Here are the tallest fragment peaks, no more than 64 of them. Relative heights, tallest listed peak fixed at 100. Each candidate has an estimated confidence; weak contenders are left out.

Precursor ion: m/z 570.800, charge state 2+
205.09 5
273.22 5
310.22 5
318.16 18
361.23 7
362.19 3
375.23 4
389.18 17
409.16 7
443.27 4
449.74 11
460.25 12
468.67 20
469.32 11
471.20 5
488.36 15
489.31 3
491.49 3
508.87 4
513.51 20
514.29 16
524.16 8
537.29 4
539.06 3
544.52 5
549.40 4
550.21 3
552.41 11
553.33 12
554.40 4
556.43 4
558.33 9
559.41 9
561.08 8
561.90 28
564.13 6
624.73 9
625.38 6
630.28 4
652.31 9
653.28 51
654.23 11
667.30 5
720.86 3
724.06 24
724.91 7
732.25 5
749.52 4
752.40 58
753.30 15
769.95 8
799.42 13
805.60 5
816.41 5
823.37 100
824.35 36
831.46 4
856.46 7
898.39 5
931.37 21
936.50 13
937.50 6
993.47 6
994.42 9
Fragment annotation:
310.22	y2 +YK
409.16	y3 +V
524.16	y4 +D
653.28	y5 +E
752.40	y6 +V
823.37	y7 +A
936.50	y8 +I
468.67	y8(2+)
993.47	y9 +G
205.09	b2 +FG
318.16	b3 +I
389.18	b4 +A
488.36	b5 +V
732.25	b7 +ED
831.46	b8 +V
994.42	b9 +Y
361.23	a4
561.90	prec-18(2+)
489.31	b5 iso1
654.23	y5 iso1
753.30	y6 iso1
824.35	y7 iso1
937.50	y8 iso1
Possible sequences: {"FGIAVEDVYK": "99%"}
Mods: none
Calculated mass: 1139.5863 Da
Share of listed intensity explained: 59%
Bond coverage: 9 of 9
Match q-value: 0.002
Species: Ceratopteris richardii
Specificity: one end was not made by the enzyme
Order taken from the database: none

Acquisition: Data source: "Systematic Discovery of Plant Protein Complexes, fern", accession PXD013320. The biological material was derived from Ceratopteris richardii. Experimental condition: run type: fraction series; material: frond extract; extract: native extract, size exclusion chromatography. Digestion of the proteins employed trypsin. Spectra were acquired on Orbitrap Fusion. Fragment tolerance: 0.5 m/z.